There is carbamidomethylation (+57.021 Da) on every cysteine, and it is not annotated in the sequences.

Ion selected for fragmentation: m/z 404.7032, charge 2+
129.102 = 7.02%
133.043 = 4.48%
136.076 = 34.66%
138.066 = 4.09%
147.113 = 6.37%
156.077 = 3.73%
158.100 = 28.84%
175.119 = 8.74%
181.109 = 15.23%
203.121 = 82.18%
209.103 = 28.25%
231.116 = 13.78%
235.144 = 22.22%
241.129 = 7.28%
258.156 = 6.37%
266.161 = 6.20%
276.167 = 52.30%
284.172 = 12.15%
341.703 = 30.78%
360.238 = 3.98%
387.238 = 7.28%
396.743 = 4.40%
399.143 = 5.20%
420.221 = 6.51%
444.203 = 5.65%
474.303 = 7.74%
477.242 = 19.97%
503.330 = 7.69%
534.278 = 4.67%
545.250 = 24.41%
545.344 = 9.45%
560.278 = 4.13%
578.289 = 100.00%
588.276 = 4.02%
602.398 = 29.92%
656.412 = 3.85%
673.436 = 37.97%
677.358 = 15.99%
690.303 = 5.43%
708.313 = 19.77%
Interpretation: MVTGSSAR
How sure: 0.99
Mods: none | Elemental formula: C31H57N11O12S | Calculated mass: 807.3909 Da | Bonds covered: 5 of 7 | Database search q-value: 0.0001 | Source protein: Alpha-2-macroglobulin (LOC127362163, A0A8P4KEH9) | Position in protein: 728-735 | Taxon: Dicentrarchus labrax | Neutral mass: 807.392 Da
Peak annotations: 175.119 [y1] | 203.121 [a2] | 231.116 [b2] | 420.221 [y4] | 477.242 [y5] | 560.278 [y6-H2O] | 578.289 [y6] | 677.358 [y7]

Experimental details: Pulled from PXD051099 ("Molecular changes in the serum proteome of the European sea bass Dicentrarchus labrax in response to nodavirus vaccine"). Material from Dicentrarchus labrax was analysed. Sample conditions: material: blood serum. Protease: trypsin. The instrument in this experiment was Orbitrap Exploris 480.